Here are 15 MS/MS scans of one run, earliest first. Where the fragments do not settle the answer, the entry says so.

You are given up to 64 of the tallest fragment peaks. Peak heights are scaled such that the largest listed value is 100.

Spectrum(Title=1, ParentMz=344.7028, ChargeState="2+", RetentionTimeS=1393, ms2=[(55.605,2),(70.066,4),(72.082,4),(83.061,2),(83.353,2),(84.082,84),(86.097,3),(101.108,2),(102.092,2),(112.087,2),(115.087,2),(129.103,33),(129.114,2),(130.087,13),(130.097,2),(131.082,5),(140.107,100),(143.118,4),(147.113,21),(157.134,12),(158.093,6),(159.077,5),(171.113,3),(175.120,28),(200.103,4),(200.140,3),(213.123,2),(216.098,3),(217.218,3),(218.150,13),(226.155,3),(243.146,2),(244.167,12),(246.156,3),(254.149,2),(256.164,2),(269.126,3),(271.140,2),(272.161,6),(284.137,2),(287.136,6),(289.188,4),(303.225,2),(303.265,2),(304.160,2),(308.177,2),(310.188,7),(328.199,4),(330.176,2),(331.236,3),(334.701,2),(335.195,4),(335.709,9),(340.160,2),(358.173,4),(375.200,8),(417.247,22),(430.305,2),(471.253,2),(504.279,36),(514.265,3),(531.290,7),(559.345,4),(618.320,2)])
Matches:
  K[+56.0262]SAGAAK: high, 85%
  [+56.0262]-KSAGAAK: very low, 5%
The peaks do not settle the modification site.
Elemental formula: C29H53N9O10
Protein match: Histone H1.4 (H1-4, P10412)
Location: 26-32
Order not shown by the fragments: A3-G4
Annotation under the best match:
mz,ion
84.082,immonium K-NH3
101.108,immonium K
129.103,y1-H2O
130.087,y1-NH3
147.113,y1
157.134,a1
200.103,AGA internal
200.140,y2-H2O
216.098,SAG internal
218.150,y2
244.167,a2
254.149,b2-H2O
271.140,AGAA internal
272.161,b2
287.136,SAGA internal
289.188,y3
328.199,y4-H2O
417.247,y5
471.253,b5
504.279,y6

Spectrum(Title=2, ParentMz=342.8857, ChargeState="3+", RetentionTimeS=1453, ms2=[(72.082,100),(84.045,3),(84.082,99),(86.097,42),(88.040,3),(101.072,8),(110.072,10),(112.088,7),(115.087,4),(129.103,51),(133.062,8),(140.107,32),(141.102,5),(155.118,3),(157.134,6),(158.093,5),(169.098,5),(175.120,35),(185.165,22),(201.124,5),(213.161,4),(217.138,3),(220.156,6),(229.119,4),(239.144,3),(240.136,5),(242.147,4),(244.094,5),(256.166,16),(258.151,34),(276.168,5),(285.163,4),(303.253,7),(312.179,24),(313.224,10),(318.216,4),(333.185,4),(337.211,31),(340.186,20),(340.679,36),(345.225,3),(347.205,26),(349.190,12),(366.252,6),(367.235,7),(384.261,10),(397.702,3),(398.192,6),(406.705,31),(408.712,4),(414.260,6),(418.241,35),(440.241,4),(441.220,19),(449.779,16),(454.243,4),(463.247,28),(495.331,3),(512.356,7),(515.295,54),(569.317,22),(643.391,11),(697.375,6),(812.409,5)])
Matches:
  KAK[+56.0262]KPAATR: high, 85%
Elemental formula: C45H83N15O12
Protein match: Histone H1.1 (H1-1, Q02539)
Location: 155-163
Order not shown by the fragments: none
Annotation:
mz,ion
84.082,immonium K-NH3
112.088,immonium R-NH3
158.093,y1-NH3
175.120,y1
240.136,PAA internal
258.151,y5^2
276.168,y2
337.211,precursor-NH3^3
347.205,y3
366.252,b3-H2O
367.235,b3-NH3
384.261,b3
414.260,y7^2
418.241,y4
449.779,y8^2
495.331,b4-NH3
512.356,b4
515.295,y5
643.391,y6

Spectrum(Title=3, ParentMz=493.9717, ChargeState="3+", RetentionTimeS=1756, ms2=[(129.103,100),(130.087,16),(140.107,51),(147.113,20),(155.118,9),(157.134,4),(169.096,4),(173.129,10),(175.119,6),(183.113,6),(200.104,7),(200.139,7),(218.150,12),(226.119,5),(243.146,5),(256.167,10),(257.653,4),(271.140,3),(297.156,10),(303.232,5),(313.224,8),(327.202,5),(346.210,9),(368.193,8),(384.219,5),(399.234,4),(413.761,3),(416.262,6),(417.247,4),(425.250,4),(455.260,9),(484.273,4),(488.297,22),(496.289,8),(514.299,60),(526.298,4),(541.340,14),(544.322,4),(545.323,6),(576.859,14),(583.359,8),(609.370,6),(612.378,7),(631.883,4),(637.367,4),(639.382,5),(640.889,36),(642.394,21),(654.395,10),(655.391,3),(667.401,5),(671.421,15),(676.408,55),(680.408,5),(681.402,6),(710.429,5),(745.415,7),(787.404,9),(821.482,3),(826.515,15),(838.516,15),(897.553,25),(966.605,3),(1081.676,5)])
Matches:
  K[+56.0262]AGAAKPRKPAGAAK selected as M+2: low, 50%
  [+56.0262]-KAGAAKPRKPAGAAK selected as M+2: very low, 20%
  KAGAAK[+56.0262]PRKPAGAAK selected as M+2: very low, 5%
The peaks do not settle the modification site.
Annotation under the best match:
mz,ion
129.103,y1-H2O
130.087,y1-NH3
147.113,y1
157.134,a1
200.104,AGA internal
200.139,y2-H2O
218.150,y2
226.119,PAG internal
256.167,b2
257.653,y6^2
271.140,AGAA internal
297.156,PAGA internal
346.210,y4
368.193,PAGAA internal
417.247,y5
455.260,b5
514.299,y6
583.359,b6
642.394,y7
680.408,b7

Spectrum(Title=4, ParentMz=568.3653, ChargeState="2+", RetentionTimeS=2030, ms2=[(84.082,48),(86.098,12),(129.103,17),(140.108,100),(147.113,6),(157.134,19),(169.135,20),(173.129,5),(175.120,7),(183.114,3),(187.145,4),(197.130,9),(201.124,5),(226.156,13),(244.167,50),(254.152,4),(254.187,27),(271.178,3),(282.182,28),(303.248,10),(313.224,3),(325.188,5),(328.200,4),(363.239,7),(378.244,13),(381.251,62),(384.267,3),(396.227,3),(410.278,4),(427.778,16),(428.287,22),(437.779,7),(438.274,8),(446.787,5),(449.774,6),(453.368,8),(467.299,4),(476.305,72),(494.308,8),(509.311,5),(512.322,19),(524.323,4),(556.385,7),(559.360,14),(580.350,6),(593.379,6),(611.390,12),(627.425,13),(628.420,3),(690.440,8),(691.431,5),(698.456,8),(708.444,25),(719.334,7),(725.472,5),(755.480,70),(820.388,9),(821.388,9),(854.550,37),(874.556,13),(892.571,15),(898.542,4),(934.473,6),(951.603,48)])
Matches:
  K[+56.0262]PVGAAKK[+56.0262]PK: moderate, 65%
  [+56.0262]-KPVGAAKK[+56.0262]PK: very low, 25%
The peaks do not settle the modification site.
Protein match: Histone H1.2 (H1-2, P16403)
Location: 130-139
Annotation under the best match:
mz,ion
84.082,immonium K-NH3
129.103,y1-H2O
147.113,y1
157.134,a1
169.135,PV-CO internal
197.130,PV internal
226.156,y2-H2O
244.167,y2
254.152,PVG internal
254.187,a2
271.178,AAK internal
282.182,b2
313.224,KK[+56.0262] internal
325.188,PVGA internal
328.200,GAAK internal
363.239,b3-H2O
378.244,y7^2
381.251,b3
396.227,PVGAA internal
410.278,y3-H2O
427.778,y8^2
428.287,y3
437.779,b8-H2O^2
438.274,b4
446.787,b8^2
476.305,y9^2
509.311,b5
524.323,PVGAAK internal
556.385,y4
559.360,precursor-H2O^2
580.350,b6
627.425,y5
690.440,b7-H2O
698.456,y6
708.444,b7
755.480,y7
854.550,y8
874.556,b8-H2O
892.571,b8
951.603,y9

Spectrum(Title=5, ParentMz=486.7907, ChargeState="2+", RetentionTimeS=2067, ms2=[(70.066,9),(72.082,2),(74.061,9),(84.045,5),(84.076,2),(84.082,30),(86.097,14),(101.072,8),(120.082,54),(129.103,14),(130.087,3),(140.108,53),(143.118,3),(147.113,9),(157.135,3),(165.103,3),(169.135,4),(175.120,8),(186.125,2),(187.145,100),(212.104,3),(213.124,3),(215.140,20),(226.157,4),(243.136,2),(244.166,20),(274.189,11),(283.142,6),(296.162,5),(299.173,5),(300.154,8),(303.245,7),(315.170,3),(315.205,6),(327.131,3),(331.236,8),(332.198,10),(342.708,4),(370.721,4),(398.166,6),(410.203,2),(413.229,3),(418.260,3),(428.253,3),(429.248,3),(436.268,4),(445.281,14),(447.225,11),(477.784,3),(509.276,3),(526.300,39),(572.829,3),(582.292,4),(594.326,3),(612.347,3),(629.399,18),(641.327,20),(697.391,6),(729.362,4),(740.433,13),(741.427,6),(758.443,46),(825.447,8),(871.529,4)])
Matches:
  TLEK[+56.0262]NK[+56.0262]K: high, 90%
Elemental formula: C43H77N11O14
Protein match: Septin-7 (SEPTIN7, Q16181)
Location: 426-432
Order not shown by the fragments: none
Annotation:
mz,ion
74.061,a1
84.045,immonium E-H2O
84.082,immonium K-NH3
86.097,immonium L/I
129.103,y1-H2O
130.087,y1-NH3
147.113,y1
187.145,a2
215.140,b2
243.136,LE internal
299.173,K[+56.0262]N internal
315.205,y4^2
331.236,y2
370.721,y5-H2O^2
428.253,y3-NH3
436.268,y6^2
445.281,y3
477.784,precursor-H2O^2
629.399,y4
740.433,y5-H2O
758.443,y5
871.529,y6

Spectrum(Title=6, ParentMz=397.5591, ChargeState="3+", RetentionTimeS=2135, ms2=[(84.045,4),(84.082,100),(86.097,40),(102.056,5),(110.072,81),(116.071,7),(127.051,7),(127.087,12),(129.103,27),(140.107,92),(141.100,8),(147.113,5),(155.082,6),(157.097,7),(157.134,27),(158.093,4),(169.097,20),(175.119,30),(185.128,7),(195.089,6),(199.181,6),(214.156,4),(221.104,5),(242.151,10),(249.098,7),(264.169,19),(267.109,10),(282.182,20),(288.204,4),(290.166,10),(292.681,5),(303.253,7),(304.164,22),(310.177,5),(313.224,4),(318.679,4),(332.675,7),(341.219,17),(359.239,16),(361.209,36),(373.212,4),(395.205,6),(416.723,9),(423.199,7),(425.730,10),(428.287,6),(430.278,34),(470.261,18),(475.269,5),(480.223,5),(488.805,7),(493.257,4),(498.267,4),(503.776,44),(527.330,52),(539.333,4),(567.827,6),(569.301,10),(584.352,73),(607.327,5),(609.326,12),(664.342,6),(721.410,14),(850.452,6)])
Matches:
  [+56.0262]-KGVEHGPAAIR: high, 85%
Elemental formula: C52H87N17O15
Protein match: Arginase-2, mitochondrial (ARG2, P78540)
Location: 40-50
Order not shown by the fragments: none
Annotation:
mz,ion
84.045,immonium E-H2O
84.082,immonium K-NH3
86.097,immonium L/I
102.056,immonium E
110.072,immonium H
127.087,GP-CO internal
129.103,GV-CO internal
155.082,GP internal
157.097,GV internal
157.134,a1
158.093,y1-NH3
169.097,PA internal
175.119,y1
185.128,b1
195.089,HG internal
214.156,a2
242.151,b2
249.098,EH-H2O internal
264.169,y5^2
267.109,EH internal
288.204,y2
292.681,y6^2
304.164,b5^2
313.224,a3
332.675,b6^2
341.219,b3
359.239,y3
361.209,y7^2
416.723,b8^2
423.199,GVEH internal
425.730,y8^2
430.278,y4
470.261,b4
475.269,y9^2
503.776,y10^2
527.330,y5
584.352,y6
607.327,b5
664.342,b6
721.410,y7
850.452,y8

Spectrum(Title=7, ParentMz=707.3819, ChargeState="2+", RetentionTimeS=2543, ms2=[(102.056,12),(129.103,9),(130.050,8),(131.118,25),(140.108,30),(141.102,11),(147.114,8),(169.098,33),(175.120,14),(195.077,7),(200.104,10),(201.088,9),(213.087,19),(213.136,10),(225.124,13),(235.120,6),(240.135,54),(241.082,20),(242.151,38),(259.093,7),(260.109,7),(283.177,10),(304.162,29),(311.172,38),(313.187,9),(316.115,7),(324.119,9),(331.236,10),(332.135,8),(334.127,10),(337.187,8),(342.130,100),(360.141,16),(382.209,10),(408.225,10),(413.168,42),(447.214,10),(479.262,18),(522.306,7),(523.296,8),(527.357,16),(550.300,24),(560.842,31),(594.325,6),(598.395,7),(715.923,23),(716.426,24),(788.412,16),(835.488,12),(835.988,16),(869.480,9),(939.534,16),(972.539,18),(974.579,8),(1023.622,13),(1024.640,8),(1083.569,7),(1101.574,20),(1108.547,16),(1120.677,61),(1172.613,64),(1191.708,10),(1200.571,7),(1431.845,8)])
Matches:
  LQAEK[+56.0262]SRPVMQA: low, 40%
Annotation:
mz,ion
102.056,immonium E
200.104,y2-H2O
201.088,y2-NH3
225.124,b2-NH3
242.151,b2
313.187,b3
788.412,y7
869.480,b7
972.539,y8
1083.569,y9-H2O
1101.574,y9
1172.613,y10

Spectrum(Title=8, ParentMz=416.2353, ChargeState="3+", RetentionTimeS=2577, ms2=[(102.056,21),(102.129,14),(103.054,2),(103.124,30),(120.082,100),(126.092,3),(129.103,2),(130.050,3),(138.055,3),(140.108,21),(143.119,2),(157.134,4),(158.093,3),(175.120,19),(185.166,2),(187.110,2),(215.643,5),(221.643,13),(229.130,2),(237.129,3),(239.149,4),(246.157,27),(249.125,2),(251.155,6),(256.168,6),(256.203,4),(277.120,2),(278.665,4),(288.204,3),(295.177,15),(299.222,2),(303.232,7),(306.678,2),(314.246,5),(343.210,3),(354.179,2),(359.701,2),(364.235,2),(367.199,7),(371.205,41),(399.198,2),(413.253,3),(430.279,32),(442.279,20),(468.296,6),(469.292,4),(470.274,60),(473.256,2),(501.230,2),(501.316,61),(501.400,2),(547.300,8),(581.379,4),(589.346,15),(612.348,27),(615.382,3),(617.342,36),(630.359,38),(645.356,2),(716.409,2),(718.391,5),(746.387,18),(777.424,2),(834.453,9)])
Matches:
  VRDVFEAK[+56.0262]AR: high, 90%
Elemental formula: C55H91N17O16
Protein match: Inosine-5'-monophosphate dehydrogenase 2 (IMPDH2, P12268)
Location: 127-136
Order not shown by the fragments: V1-D3
Annotation:
mz,ion
102.056,immonium E
120.082,immonium F
158.093,y1-NH3
175.120,y1
215.643,y3^2
229.130,y2-NH3
239.149,b2-NH3
246.157,y2
249.125,FE-CO internal
256.168,AK[+56.0262] internal
277.120,FE internal
306.678,y5-H2O^2
343.210,a3
354.179,b3-NH3
371.205,b3
413.253,y3-NH3
430.279,y3
442.279,a4
470.274,b4
501.316,y4
589.346,a5
612.348,y5-H2O
617.342,b5
630.359,y5
718.391,a6
746.387,b6
777.424,y6

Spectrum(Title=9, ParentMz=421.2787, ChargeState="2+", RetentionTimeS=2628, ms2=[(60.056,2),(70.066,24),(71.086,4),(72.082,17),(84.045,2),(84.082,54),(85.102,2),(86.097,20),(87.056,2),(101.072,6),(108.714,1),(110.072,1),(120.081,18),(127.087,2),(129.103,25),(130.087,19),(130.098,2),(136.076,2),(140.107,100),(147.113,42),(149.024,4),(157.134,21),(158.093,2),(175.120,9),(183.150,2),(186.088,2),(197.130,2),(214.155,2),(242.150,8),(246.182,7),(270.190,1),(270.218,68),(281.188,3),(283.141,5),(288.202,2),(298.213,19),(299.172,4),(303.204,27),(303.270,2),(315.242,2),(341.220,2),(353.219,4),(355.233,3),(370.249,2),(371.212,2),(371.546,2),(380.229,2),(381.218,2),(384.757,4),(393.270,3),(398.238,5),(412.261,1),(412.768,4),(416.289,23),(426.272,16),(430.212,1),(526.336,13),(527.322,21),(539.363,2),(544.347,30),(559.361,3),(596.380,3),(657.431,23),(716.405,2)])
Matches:
  K[+56.0262]LQIGVK: high, 90%
Elemental formula: C39H72N10O10
Protein match: Peptidyl-prolyl cis-trans isomerase FKBP2 (FKBP2, P26885)
Location: 30-36
Order not shown by the fragments: none
Annotation:
mz,ion
72.082,immonium V
84.045,immonium Q-NH3
84.082,immonium K-NH3
86.097,immonium L/I
101.072,immonium Q
129.103,y1-H2O
130.087,y1-NH3
147.113,y1
157.134,a1
214.155,LQ-CO internal
242.150,LQ internal
246.182,y2
270.218,a2
281.188,b2-NH3
298.213,b2
299.172,QIG internal
303.204,y3
355.233,LQI internal
398.238,QIGV internal
412.768,precursor-NH3^2
416.289,y4
426.272,b3
527.322,y5-NH3
544.347,y5
596.380,b5
657.431,y6

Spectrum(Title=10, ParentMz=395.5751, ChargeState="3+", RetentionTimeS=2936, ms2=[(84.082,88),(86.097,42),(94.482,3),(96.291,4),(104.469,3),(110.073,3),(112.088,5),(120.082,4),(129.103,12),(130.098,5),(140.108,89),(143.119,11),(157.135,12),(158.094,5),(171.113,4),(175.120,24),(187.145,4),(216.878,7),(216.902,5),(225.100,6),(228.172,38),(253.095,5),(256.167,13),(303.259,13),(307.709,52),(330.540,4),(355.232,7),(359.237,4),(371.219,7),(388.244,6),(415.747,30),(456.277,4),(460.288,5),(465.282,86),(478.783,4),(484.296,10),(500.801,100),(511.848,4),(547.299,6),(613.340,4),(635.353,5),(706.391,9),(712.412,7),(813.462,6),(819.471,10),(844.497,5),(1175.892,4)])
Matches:
  K[+56.0262]AVTDLLGRR: high, 85%
Elemental formula: C51H93N17O15
Protein match: Actin nucleation-promoting factor WASL (WASL, O00401)
Location: 132-141
Order not shown by the fragments: T4-D5, G8-R9
Annotation:
mz,ion
86.097,immonium L/I
112.088,immonium R-NH3
143.119,AV-CO internal
157.135,a1
158.094,y1-NH3
171.113,AV internal
175.120,y1
228.172,a2
256.167,b2
307.709,y5^2
355.232,b3
371.219,y3-NH3
388.244,y3
415.747,y7^2
465.282,y8^2
484.296,y4-NH3
500.801,y9^2
712.412,y6-NH3
813.462,y7-NH3

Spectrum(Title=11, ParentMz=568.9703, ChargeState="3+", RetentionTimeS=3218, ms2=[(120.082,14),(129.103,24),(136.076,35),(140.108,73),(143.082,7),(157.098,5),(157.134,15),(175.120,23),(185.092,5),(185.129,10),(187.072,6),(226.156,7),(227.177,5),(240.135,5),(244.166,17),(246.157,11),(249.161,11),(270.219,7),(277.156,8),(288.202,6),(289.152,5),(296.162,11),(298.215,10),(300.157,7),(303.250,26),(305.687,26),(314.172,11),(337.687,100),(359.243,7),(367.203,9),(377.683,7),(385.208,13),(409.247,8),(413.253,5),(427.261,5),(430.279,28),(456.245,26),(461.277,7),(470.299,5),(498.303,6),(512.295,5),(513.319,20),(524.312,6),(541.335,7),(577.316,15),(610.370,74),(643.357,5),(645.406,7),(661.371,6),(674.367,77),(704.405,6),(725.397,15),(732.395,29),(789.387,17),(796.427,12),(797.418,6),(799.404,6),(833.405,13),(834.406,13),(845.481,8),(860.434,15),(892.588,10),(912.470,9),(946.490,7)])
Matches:
  AAEK[+56.0262]LYLADPM[+15.9949]K[+56.0262]AR: high, 90%
Elemental formula: C76H125N19O23S
Protein match: Signal recognition particle 9 kDa protein (SRP9, P49458)
Location: 13-26
Order not shown by the fragments: E3-K4, L5-Y6, A8-D9
Annotation:
mz,ion
136.076,immonium Y
143.082,b2
175.120,y1
246.157,y2
300.157,LAD internal
305.687,y5-CH4SO^2
337.687,y5^2
385.208,AEK[+56.0262] internal
413.253,y3-NH3
430.279,y3
456.245,b4
461.277,K[+56.0262]LY internal
513.319,y4-CH4SO
577.316,y4
610.370,y5-CH4SO
674.367,y5
704.405,a6
725.397,y6-CH4SO
732.395,b6
845.481,b7
860.434,y7

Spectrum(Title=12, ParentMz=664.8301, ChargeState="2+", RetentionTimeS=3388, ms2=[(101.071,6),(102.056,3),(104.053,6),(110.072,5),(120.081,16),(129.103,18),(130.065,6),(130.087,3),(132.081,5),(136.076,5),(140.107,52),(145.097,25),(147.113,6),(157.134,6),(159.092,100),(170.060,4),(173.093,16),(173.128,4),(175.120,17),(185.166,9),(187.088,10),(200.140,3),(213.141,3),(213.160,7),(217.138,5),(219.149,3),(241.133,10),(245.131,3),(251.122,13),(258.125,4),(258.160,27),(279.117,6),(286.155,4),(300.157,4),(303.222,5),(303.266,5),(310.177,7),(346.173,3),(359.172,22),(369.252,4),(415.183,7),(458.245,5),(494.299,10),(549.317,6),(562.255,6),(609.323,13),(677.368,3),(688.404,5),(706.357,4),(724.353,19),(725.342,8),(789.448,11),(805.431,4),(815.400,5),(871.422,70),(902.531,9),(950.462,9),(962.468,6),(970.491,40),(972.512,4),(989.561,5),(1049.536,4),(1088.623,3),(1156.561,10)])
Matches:
  TAWVFDDK[+56.0262]YK: high, 90%
Elemental formula: C64H89N13O18
Protein match: Eukaryotic translation initiation factor 2 subunit 1 (EIF2S1, P05198)
Location: 134-143
Order not shown by the fragments: T1-A2
Annotation:
mz,ion
120.081,immonium F
129.103,y1-H2O
130.087,y1-NH3
136.076,immonium Y
145.097,a2
147.113,y1
159.092,immonium W
173.093,b2
258.125,AW internal
258.160,WV-CO internal
286.155,WV internal
300.157,DK[+56.0262] internal
310.177,y2
359.172,b3
415.183,DDK[+56.0262] internal
458.245,b4
494.299,y3
562.255,FDDK[+56.0262] internal
609.323,y4
724.353,y5
871.422,y6
970.491,y7
1156.561,y8

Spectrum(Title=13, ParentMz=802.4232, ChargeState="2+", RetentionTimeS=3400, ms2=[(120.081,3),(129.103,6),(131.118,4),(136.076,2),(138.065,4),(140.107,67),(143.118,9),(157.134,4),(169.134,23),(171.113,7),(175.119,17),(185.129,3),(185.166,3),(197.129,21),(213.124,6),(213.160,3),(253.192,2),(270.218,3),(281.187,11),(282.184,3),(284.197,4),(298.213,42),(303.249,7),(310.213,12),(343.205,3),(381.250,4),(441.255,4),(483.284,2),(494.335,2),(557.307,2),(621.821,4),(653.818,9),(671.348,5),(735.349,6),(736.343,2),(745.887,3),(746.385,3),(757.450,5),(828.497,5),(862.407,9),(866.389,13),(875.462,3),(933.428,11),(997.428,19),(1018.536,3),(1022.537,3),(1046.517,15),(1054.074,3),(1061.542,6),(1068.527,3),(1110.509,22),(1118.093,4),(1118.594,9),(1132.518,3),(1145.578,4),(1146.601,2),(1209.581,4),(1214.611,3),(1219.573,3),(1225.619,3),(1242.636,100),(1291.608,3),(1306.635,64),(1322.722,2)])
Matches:
  IK[+56.0262]PVLMMNK[+56.0262]M[+15.9949]DR: high, 85%
Elemental formula: C69H122N18O19S3
Protein match: Elongation factor 2 (EEF2, P13639)
Location: 151-162
Order not shown by the fragments: N8-D11
Annotation:
mz,ion
175.119,y1
270.218,a2
281.187,b2-NH3
298.213,b2
310.213,PVL internal
381.250,K[+56.0262]PV internal
441.255,PVLM internal
494.335,b4
557.307,y4-CH4SO
621.821,y10-CH4SO^2
653.818,y10^2
671.348,y5-CH4SO
735.349,y5
745.887,y11^2
746.385,y11^2+i
866.389,y6
933.428,y7-CH4SO
997.428,y7
1046.517,y8-CH4SO
1110.509,y8
1145.578,y9-CH4SO
1209.581,y9
1242.636,y10-CH4SO
1306.635,y10

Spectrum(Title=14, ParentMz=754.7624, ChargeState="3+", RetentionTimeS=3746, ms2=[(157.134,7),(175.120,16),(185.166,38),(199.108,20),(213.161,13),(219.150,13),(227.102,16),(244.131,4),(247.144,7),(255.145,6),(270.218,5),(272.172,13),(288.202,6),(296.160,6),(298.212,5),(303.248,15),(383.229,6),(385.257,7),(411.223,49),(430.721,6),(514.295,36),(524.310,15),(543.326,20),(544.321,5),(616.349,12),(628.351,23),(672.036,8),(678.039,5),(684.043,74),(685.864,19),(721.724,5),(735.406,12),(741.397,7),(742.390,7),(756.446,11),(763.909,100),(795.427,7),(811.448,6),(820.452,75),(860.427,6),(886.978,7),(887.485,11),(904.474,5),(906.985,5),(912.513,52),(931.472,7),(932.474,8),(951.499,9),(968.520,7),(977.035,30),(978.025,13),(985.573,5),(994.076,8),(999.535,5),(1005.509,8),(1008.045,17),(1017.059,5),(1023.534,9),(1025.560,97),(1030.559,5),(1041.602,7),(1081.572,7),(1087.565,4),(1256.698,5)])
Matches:
  VLPEK[+56.0262]LGVDLDAQTWRIPR: high, 90%
Elemental formula: C103H168N28O29
Protein match: Trifunctional purine biosynthetic protein adenosine-3 (GART, P22102)
Location: 693-711
Order not shown by the fragments: V1-L2, L10-D11, A12-R16
Annotation:
mz,ion
175.120,y1
185.166,a2
199.108,PE-CO internal
213.161,b2
227.102,PE internal
255.145,y2-NH3
270.218,K[+56.0262]L-CO internal
272.172,y2
298.212,K[+56.0262]L internal
385.257,y3
411.223,PEK[+56.0262] internal
514.295,y8^2
524.310,LPEK[+56.0262] internal
628.351,y10^2
684.043,y17^3
685.864,y11^2
735.406,y12^2
763.909,y13^2
820.452,y14^2
912.513,y15^2
968.520,y16-NH3^2
977.035,y16^2
1025.560,y17^2

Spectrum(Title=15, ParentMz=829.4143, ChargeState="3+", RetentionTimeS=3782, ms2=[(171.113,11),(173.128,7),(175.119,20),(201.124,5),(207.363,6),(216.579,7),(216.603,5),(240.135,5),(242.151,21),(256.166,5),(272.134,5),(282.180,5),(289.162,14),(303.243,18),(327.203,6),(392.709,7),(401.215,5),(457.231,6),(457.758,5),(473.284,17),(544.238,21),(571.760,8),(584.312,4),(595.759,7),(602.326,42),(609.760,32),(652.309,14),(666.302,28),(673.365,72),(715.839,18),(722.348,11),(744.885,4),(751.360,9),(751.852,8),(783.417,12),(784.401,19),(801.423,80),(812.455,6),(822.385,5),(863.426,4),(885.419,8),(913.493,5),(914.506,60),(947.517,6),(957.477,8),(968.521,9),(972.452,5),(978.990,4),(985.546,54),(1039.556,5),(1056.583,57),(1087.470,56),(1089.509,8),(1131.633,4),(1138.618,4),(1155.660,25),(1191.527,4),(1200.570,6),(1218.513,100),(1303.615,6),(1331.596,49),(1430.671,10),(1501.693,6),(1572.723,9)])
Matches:
  STDHPK[+56.0262]YSDMIVAAIQAEK[+56.0262]NR: high, 90%
Elemental formula: C107H172N30O36S
Protein match: Histone H1.0 (H1-0, P07305)
Location: 22-42
Order not shown by the fragments: S1-K6
Annotation:
mz,ion
171.113,VA internal
175.119,y1
242.151,IQ internal
256.166,AAI internal
272.134,y2-NH3
282.180,PK[+56.0262] internal
289.162,y2
401.215,y6^2
457.758,y7^2
473.284,y3
544.238,b9^2
584.312,y4-H2O
602.326,y4
609.760,b10^2
666.302,b11^2
673.365,y5
715.839,b12^2
722.348,b6
751.360,b13^2
783.417,y6-H2O
784.401,y6-NH3
801.423,y6
885.419,b7
914.506,y7
968.521,y8-NH3
972.452,b8
985.546,y8
1039.556,y9-NH3
1056.583,y9
1087.470,b9
1138.618,y10-NH3
1155.660,y10
1218.513,b10
1331.596,b11
1430.671,b12
1501.693,b13

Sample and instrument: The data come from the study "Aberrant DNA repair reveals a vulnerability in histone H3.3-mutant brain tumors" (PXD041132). The sample originates from Homo sapiens. Recorded for this sample: strain: U2OS; material: cells (histone gel bands from total extract). The proteins had been digested by trypsin. Measured on Q Exactive HF (HCD).